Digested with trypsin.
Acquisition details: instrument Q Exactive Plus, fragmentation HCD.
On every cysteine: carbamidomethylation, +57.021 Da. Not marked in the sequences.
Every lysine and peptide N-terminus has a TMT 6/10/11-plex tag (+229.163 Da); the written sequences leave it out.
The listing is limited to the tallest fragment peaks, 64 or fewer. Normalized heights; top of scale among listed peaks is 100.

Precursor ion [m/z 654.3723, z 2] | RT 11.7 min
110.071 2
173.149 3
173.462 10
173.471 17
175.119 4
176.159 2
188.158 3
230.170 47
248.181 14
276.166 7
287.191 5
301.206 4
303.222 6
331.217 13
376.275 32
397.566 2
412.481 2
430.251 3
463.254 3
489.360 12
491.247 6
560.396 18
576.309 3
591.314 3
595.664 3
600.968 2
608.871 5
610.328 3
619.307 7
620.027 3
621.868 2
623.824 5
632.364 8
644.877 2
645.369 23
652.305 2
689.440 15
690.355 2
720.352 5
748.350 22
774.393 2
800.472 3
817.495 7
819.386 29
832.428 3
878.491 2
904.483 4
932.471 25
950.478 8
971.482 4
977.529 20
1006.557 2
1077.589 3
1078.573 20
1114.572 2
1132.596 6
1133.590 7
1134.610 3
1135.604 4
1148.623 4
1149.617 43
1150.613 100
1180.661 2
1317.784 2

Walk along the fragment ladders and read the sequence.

Since the precursor at m/z 654.3723 has charge 2+, its neutral mass is 1306.730 Da.

Stepping through the y ions from the C-terminus, beginning from water plus a proton (19.018):
y1 376.275: +357.257 = K(+229.16)
y2 489.360: +113.085 = L/I
y3 560.396: +71.036 = A
y4 689.440: +129.044 = E
y5 817.495: +128.055 = Q
y6 977.529: +160.034 = C(+57.02)
Delta (MH+ - last y): 330.21 = T with the terminal +229.16

Reading from the N-terminal end, the b series starts at a proton (1.007):
b1 331.217: +330.210 = T with the terminal +229.16
b2 491.247: +160.030 = C(+57.02)
b3 619.307: +128.060 = Q
b4 748.350: +129.043 = E
b5 819.386: +71.036 = A
b6 932.471: +113.085 = L/I
Taking water and the last b ion from MH+ leaves 357.26 = K(+229.16)

With a calculated mass of 1306.732 Da, TCQEAIK is the matched peptide. Telling L from I takes more than these masses.

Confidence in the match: 99%
Peak identities: 230.170 (whole tag) | 303.222 (a1) | 331.217 (b1) | 376.275 (y1) | 463.254 (a2) | 489.360 (y2) | 491.247 (b2) | 560.396 (y3) | 591.314 (a3) | 619.307 (b3) | 645.369 (parent-H2O++) | 689.440 (y4) | 720.352 (a4) | 748.350 (b4) | 800.472 (y5-NH3) | 817.495 (y5) | 819.386 (b5) | 932.471 (b6) | 977.529 (y6)